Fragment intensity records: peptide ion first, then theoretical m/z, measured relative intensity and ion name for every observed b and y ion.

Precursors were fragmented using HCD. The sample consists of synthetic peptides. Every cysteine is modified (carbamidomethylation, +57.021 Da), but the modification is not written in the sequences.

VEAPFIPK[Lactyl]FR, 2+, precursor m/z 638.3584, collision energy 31
175.119=15 = y1
229.118=65 = b2
300.155=13 = b3
322.187=3 = y2
366.724=1 = y5++
397.208=1 = b4
440.258=1 = y6++
488.784=21 = y7++
522.303=3 = y3
524.303=2 = y8++
544.277=2 = b5
619.356=100 = y4
657.361=2 = b6
732.440=18 = y5
879.509=18 = y6
976.561=40 = y7
1047.599=14 = y8
1176.641=2 = y9

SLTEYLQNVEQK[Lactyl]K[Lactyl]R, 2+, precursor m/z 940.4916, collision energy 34
175.119=58 = y1
201.123=35 = b2
302.171=21 = b3
375.235=20 = y2
431.214=11 = b4
575.351=27 = y3
594.277=10 = b5
703.410=40 = y4
832.452=79 = y5
931.521=39 = y6
1045.564=95 = y7
1173.622=100 = y8
1286.706=85 = y9
1449.770=41 = y10
1578.812=10 = y11

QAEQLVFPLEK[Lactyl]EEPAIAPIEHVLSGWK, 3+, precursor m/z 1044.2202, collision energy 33
147.113=9 = y1
200.103=17 = b2
329.146=50 = b3
390.214=9 = y3
457.204=14 = b4
477.246=27 = y4
478.253=6 = y8++
570.288=24 = b5
583.322=21 = y10++
590.330=26 = y5
618.840=8 = y11++
669.357=51 = b6
689.398=23 = y6
759.427=12 = y14++
816.425=27 = b7
826.457=23 = y7
955.500=22 = y8
1158.118=19 = y20++
1165.636=100 = y10
1231.652=28 = y21++
1236.674=72 = y11
1337.728=6 = y23++
1349.758=18 = y12
1420.795=8 = y13
1517.848=99 = y14
1646.890=15 = y15
1775.933=9 = y16

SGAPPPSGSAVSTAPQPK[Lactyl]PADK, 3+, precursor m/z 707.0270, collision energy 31
145.061=31 = b2
147.113=12 = y1
216.098=15 = b3
262.140=7 = y2
313.151=7 = b4
364.203=16 = y6++
410.203=10 = b5
430.230=82 = y4
476.759=45 = y8++
512.277=7 = y9++
594.288=21 = b7
630.346=3 = y5
651.310=11 = b8
727.398=86 = y6
738.342=4 = b9
809.379=18 = b10
845.426=3 = b18++
855.439=5 = y17++
855.457=5 = y7
903.965=13 = y18++
908.447=6 = b11
952.492=100 = y19++
952.510=100 = y8
995.479=1 = b12
1096.527=6 = b13
1167.564=9 = b14
1211.627=1 = y11
1612.818=1 = y16

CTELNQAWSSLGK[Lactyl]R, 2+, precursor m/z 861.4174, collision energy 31
175.119=49 = y1
375.235=6 = y2
391.128=1 = b3
432.257=46 = y3
504.212=1 = b4
545.341=13 = y4
552.793=1 = y9++
632.373=30 = y5
666.357=1 = y11++
719.405=82 = y6
746.314=3 = b6
781.402=2 = y13++
905.484=100 = y7
976.521=64 = y8
1104.580=32 = y9
1218.623=59 = y10
1331.707=19 = y11
1347.600=1 = b12
1460.749=11 = y12

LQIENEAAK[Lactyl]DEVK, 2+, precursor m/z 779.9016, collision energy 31
147.113=40 = y1
242.150=100 = b2
246.181=9 = y2
355.234=4 = b3
375.224=6 = y3
481.245=6 = y8++
490.251=18 = y4
690.367=15 = y5
727.362=5 = b6
761.404=20 = y6
832.441=12 = y7
961.484=16 = y8
1069.552=7 = b9
1075.527=32 = y9
1204.569=34 = y10
1317.653=28 = y11

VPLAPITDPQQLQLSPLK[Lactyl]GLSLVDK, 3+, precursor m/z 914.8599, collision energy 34
147.113=9 = y1
197.128=14 = b2
262.140=21 = y2
310.213=10 = b3
361.208=12 = y3
381.250=34 = b4
466.277=1 = y8++
474.292=9 = y4
478.302=3 = b5
522.819=2 = y9++
561.324=25 = y5
571.345=26 = y10++
591.386=17 = b6
614.861=6 = y11++
671.403=1 = y12++
674.408=10 = y6
692.434=11 = b7
731.430=47 = y7
807.461=100 = b8
904.514=4 = b9
931.546=26 = y8
1032.572=34 = b10
1044.630=8 = y9
1091.628=1 = b20++
1141.683=88 = y10
1160.631=29 = b11
1228.715=62 = y11
1273.715=11 = b12
1273.726=11 = y23++
1341.799=25 = y12
1401.774=4 = b13
1469.857=10 = y13
1514.858=2 = b14
1582.941=4 = y14
1601.890=1 = b15
1711.000=1 = y15

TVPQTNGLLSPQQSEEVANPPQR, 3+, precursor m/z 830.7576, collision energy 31
175.119=30 = y1
201.123=10 = b2
249.145=8 = y4++
298.176=3 = b3
303.178=4 = y2
400.230=10 = y3
426.235=3 = b4
497.283=100 = y4
527.282=1 = b5
611.326=36 = y5
682.363=30 = y6
698.347=2 = b7
740.363=22 = y13++
781.432=20 = y7
783.879=1 = y14++
811.431=11 = b8
910.474=21 = y8
924.515=4 = b9
982.495=1 = y18++
1011.547=2 = b10
1039.517=13 = y9
1097.048=1 = y20++
1126.549=15 = y10
1145.575=1 = y21++
1236.658=1 = b12
1254.607=6 = y11
1364.717=1 = b13
1479.719=1 = y13
1566.751=1 = y14
1993.983=1 = b19

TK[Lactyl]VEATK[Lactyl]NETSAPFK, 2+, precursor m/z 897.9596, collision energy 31
147.113=8 = y1
294.181=5 = y2
302.171=100 = b2
391.234=42 = y3
401.239=43 = b3
462.271=13 = y4
530.282=8 = b4
547.280=2 = y9++
549.303=8 = y5
601.319=5 = b5
633.322=1 = y11++
650.351=13 = y6
697.844=1 = y12++
702.367=2 = b6
702.846=1 = b12++
747.378=1 = y13++
779.393=5 = y7
893.436=17 = y8
902.483=1 = b7
1016.526=1 = b8
1093.552=13 = y9
1145.568=1 = b9
1194.600=19 = y10
1246.616=1 = b10
1265.637=24 = y11
1333.648=1 = b11
1394.680=32 = y12
1404.685=1 = b12
1493.748=25 = y13

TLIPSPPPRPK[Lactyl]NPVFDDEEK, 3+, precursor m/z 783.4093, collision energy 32
147.113=20 = y1
203.103=1 = y3++
215.139=100 = b2
276.155=8 = y2
318.130=2 = y5++
328.223=8 = b3
391.664=1 = y6++
405.198=11 = y3
480.287=3 = b9++
520.225=9 = y4
609.361=1 = b6
635.252=5 = y5
685.893=1 = b12++
695.330=1 = y11++
782.320=8 = y6
803.466=1 = b8
821.907=12 = y13++
870.434=18 = y14++
918.960=49 = y15++
962.476=20 = y16++
978.441=2 = y8
1011.002=71 = y17++
1067.544=1 = y18++
1092.484=2 = y9
1389.653=4 = y11

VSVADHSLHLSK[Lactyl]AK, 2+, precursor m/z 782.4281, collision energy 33
147.113=53 = y1
187.108=33 = b2
218.150=44 = y2
286.176=19 = b3
418.266=23 = y3
505.298=100 = y4
530.283=31 = b10++
546.812=52 = y9++
609.299=27 = b6
618.382=75 = y5
639.844=49 = y11++
673.857=45 = b12++
689.378=61 = y12++
696.331=27 = b7
709.375=26 = b13++
732.894=43 = y13++
755.441=62 = y6
809.415=22 = b8
868.525=36 = y7
946.474=41 = b9
955.557=72 = y8
1059.558=30 = b10
1092.616=51 = y9
1146.590=23 = b11
1207.643=45 = y10
1278.680=61 = y11